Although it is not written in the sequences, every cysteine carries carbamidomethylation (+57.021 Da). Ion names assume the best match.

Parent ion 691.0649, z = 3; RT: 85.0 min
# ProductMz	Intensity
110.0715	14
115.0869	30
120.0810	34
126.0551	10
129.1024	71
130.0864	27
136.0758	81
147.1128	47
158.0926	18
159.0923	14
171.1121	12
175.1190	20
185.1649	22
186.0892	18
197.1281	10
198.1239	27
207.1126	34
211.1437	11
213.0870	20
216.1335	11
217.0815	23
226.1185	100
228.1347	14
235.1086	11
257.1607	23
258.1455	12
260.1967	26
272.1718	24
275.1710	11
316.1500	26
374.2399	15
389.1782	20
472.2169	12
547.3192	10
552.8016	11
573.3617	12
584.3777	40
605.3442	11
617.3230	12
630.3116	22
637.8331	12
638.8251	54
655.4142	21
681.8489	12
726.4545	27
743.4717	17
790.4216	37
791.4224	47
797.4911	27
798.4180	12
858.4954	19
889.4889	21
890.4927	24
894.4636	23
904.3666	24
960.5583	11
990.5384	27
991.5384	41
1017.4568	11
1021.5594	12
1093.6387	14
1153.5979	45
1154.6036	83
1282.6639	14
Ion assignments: {"147.1128": "y1", "275.1710": "y2", "374.2399": "y3", "584.3777": "y5", "655.4142": "y6", "726.4545": "y7", "797.4911": "y8", "960.5583": "y9", "217.0815": "b2", "316.1500": "b3", "129.1024": "y1-H2O", "130.0864": "y1-NH3", "257.1607": "y2-H2O", "258.1455": "y2-NH3", "547.3192": "b11-H2O^2", "890.4927": "b18-NH3^2", "136.0758": "Y immonium"}
Peptide: TDVISKPVVATYAAAPIVQK, almost certain, 99%
Calculated monoisotopic mass: 2070.1725 Da
Precursor mass error: +0.2 ppm
Matched intensity: 31%
Bonds covered: 10 of 19
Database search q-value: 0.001
Taxon: Tenebrio molitor
Neutral mass: 2070.173 Da
Residues the ladder does not order: T1-D2, I4-T11, P16-I17

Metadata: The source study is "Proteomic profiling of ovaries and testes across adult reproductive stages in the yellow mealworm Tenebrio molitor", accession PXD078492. The sample was prepared from Tenebrio molitor. The sample: material: ovary; time: 1 days post-eclosion. The enzyme used for digestion was trypsin. Acquired on Q Exactive HF with HCD.